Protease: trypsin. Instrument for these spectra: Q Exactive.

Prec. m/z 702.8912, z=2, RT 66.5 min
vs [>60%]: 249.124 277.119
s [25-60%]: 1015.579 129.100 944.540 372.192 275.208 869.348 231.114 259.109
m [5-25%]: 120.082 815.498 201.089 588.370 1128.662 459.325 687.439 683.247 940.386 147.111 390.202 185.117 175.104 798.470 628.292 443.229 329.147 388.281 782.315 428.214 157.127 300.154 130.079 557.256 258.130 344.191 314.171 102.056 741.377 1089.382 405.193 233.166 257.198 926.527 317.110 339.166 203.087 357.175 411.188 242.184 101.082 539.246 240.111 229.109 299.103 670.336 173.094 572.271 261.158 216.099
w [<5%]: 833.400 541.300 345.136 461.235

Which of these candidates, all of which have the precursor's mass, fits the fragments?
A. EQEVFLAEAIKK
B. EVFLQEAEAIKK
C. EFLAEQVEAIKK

C, which is EFLAEQVEAIKK. Match counts for b and y ions: 4 for A, 4 for B and 12 for C.

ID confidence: secure, 99%
Peak identities: y1 (147.111); y2 (275.208); y4 (459.325); y5 (588.370); y6 (687.439); y7 (815.498); y8 (944.540); y9 (1015.579); y10 (1128.662); b2 (277.119); b3 (390.202); b4 (461.235); y2-H2O (257.198); y7-NH3 (798.470); y8-H2O (926.527); b2-H2O (259.109); b3-H2O (372.192); b4-H2O (443.229); b5-H2O (572.271); a1 (102.056); a2 (249.124); int FL-CO (233.166); int FL (261.158); int VEA (300.154); int LAE (314.171); int AEQ (329.147); int EQV-H2O (339.166); int EQV (357.175); int AEQV (428.214); imm(F) (120.082)